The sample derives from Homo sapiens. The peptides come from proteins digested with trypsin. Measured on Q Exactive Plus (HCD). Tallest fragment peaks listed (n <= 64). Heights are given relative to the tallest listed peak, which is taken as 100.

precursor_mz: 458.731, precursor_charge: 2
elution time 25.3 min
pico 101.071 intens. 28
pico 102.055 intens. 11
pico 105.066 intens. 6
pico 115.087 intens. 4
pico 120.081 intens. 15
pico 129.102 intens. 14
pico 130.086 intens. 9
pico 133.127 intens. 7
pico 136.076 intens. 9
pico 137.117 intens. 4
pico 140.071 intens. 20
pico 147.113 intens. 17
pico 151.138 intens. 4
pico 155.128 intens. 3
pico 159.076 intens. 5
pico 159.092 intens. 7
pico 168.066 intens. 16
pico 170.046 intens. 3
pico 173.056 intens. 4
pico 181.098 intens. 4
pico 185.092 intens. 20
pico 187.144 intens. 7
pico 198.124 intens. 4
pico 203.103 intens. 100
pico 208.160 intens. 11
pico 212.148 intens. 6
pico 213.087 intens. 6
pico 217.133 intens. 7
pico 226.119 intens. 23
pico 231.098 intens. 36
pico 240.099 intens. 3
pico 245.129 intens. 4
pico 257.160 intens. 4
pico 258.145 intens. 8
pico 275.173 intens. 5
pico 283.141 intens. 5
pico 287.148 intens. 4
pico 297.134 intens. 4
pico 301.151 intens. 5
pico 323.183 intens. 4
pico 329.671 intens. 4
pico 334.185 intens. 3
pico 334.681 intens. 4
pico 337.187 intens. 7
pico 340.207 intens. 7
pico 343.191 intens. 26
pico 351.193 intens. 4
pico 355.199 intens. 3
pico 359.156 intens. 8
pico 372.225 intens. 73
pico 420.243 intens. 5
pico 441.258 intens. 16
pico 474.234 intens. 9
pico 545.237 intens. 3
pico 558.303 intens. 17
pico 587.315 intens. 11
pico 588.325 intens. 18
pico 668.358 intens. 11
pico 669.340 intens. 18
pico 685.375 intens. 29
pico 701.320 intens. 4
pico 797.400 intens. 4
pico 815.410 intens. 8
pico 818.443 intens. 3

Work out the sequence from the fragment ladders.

The precursor ion at m/z 458.731 carries charge 2+, so its neutral mass is 915.447 Da.

In the y series, reading runs from the C-terminus and begins at water plus a proton (19.018):
y1 147.113: +128.095 = K
y2 275.173: +128.060 = Q
y3 372.225: +97.052 = P
y4 558.303: +186.078 = W
y6 815.410: +257.107 = a gap that fits A + W, or E + Q (order open)
From the last y ion to the whole peptide (MH+): 101.04 = T

b ladder, starting at 1.007 for a proton, read from the N-terminus:
b2 231.098: +230.091 = a gap that fits E + T, or M + V (order open)
b3 359.156: +128.058 = Q
b4 545.237: +186.081 = W
Last b ion to MH+ minus water: 353.21 = a gap, left open

Between the cleavages of b 231.098 and y 815.410, by the precursor mass: 129.05 = E

The match is TEQWPQK (calculated mass 915.445 Da).

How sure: 99%
Peak annotations: 101.071 is immonium Q; 102.055 is immonium E; 129.102 is y1-H2O; 130.086 is y1-NH3; 147.113 is y1; 159.092 is immonium W; 198.124 is internal-PQ-CO; 203.103 is a2; 213.087 is b2-H2O; 226.119 is internal-PQ; 231.098 is b2; 257.160 is y2-H2O; 258.145 is y2-NH3; 275.173 is y2; 355.199 is y3-NH3; 359.156 is b3; 372.225 is y3; 545.237 is b4; 558.303 is y4; 669.340 is y5-NH3; 797.400 is y6-H2O; 815.410 is y6